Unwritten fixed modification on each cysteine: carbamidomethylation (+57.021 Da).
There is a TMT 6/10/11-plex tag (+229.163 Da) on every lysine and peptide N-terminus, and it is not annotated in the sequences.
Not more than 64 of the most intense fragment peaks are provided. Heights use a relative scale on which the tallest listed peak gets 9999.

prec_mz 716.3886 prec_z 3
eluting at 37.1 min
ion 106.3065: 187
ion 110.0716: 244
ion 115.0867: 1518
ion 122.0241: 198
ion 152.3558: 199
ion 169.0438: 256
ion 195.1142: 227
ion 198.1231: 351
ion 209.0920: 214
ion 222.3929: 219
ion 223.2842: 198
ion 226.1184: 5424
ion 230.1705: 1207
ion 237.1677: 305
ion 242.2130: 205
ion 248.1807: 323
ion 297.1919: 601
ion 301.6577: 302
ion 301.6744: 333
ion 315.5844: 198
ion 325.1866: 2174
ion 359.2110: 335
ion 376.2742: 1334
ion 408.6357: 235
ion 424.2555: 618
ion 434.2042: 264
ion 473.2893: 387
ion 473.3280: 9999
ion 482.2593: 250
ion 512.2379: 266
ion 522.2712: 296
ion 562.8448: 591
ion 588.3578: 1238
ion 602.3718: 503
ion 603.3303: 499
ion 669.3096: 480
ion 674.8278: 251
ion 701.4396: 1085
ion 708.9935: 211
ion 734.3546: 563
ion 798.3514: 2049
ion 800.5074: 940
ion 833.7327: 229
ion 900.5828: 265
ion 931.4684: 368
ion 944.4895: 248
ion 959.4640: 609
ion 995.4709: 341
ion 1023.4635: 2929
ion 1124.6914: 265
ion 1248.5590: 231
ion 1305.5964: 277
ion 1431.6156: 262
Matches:
#1 EYM(+15.99)EPQPQVVLDPK | 99%
PTMs: oxidation on M3
Molecular formula: C91[13C]8H157N19[15N]2O29S
Calculated mass: 2146.1386 Da
Intensity explained: 77%
Cleavages seen: 11 of 13
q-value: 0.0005
Observed mass: 2146.144 Da
Order taken from the database: P5-Q6, P7-Q8
Peak labels: 376.2742 (y1); 473.3280 (y2); 237.1677 (y2++); 588.3578 (y3); 701.4396 (y4); 800.5074 (y5); 1124.6914 (y8); 562.8448 (y8++); 359.2110 (b1); 522.2712 (b2); 669.3096 (b3); 798.3514 (b4); 1023.4635 (b6); 1248.5590 (b8); 734.3546 (b4-CH4SO); 959.4640 (b6-CH4SO); 995.4709 (a6); 198.1231 (int. PQ-CO); 226.1184 (int. PQ); 325.1866 (int. PQV); 424.2555 (int. PQVV); 230.1705 (tag ion)

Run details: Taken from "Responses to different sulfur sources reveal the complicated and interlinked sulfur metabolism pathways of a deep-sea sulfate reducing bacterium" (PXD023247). The biological source of the sample is Oceanidesulfovibrio marinus. Conditions of this sample: run type: fraction series; strain: CS1; material: cells. Proteins were proteolysed with trypsin. Instrument = Q Exactive Plus; fragmentation = HCD.